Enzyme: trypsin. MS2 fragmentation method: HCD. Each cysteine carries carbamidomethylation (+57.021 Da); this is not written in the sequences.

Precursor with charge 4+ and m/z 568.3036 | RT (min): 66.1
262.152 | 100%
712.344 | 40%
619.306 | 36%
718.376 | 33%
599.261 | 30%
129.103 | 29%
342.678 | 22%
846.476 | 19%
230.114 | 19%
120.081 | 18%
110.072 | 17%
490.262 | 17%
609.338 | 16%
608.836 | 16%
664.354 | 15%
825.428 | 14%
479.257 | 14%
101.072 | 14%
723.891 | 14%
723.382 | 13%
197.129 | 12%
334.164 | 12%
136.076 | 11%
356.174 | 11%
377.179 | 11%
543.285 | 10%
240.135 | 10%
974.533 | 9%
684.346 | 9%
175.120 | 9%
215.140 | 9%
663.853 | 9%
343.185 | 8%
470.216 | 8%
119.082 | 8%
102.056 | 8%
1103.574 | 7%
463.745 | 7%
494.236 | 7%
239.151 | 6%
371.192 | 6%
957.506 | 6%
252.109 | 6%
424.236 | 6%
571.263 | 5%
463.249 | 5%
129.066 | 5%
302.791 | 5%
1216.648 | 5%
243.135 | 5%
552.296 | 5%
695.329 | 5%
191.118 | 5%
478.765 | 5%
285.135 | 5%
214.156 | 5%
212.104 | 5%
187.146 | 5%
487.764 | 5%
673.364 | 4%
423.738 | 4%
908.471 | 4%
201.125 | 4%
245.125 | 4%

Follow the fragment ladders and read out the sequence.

Since the precursor at m/z 568.3036 has charge 4+, its neutral mass is 2269.185 Da.

y ladder, read from the C-terminal end, beginning with water plus a proton (19.018):
y1 175.120: +156.102 = R
y2 262.152: +87.032 = S
y3 377.179: +115.027 = D
y4 490.262: +113.083 = L/I
y5 619.306: +129.044 = E
y6 718.376: +99.070 = V
y7 846.476: +128.100 = K
y8 974.533: +128.057 = Q
y9 1103.574: +129.041 = E
y10 1216.648: +113.074 = L/I
Remaining mass between the last y ion and MH+: 1053.54 = a stretch that the mass alone does not identify

b series (read from the N-terminus; start 1.007, a proton):
b? 356.174: +355.167 = a stretch that the mass alone does not identify
b? 470.216: +114.042 = N
b? 599.261: +129.045 = E
b? 712.344: +113.083 = L/I
b? 825.428: +113.084 = L/I

From b 825.428, y 1216.648 and the neutral mass: 229.12 = possibly K + T, or Q + T (order not shown)

Result: [355.167 Da]NELL[229.12 Da]LEQKVELDSR, incomplete where a mass is shown. Leu and Ile weigh the same, so both are written L.

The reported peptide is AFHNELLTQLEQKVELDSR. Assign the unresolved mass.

Gap 355.167 -> AFH (355.164)
Gap 229.12 -> TQ (229.106)
Total: 2269.170 Da calculated, 2269.185 Da from the precursor.

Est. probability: 0.99
Interpreted peaks: 101.07 is immonium Q; 102.06 is immonium E; 110.07 is immonium H; 120.08 is immonium F; 175.12 is y1; 187.15 is internal LT-CO; 191.12 is a2; 197.13 is internal LT-H2O; 212.10 is internal TQ-H2O; 215.14 is internal LT; 230.11 is internal TQ; 243.14 is internal EL; 245.13 is y2-NH3; 252.11 is internal HN; 262.15 is y2; 285.14 is internal FH; 356.17 is b3; 371.19 is internal QLE; 377.18 is y3; 423.74 is y7++; 463.75 is b8++; 470.22 is b4; 478.77 is y8-H2O++; 479.26 is y8-NH3++; 487.76 is y8++; 490.26 is y4; 494.24 is internal HNEL; 543.29 is y9-H2O++; 552.30 is y9++; 571.26 is a5; 599.26 is b5; 608.84 is y10++; 609.34 is y10++ isotope; 619.31 is y5; 663.85 is y11-H2O++; 664.35 is y11-NH3++; 684.35 is a6; 712.34 is b6; 718.38 is y6; 723.38 is y12++; 825.43 is b7; 846.48 is y7; 908.47 is b8-H2O; 957.51 is y8-NH3; 974.53 is y8; 1103.57 is y9; 1216.65 is y10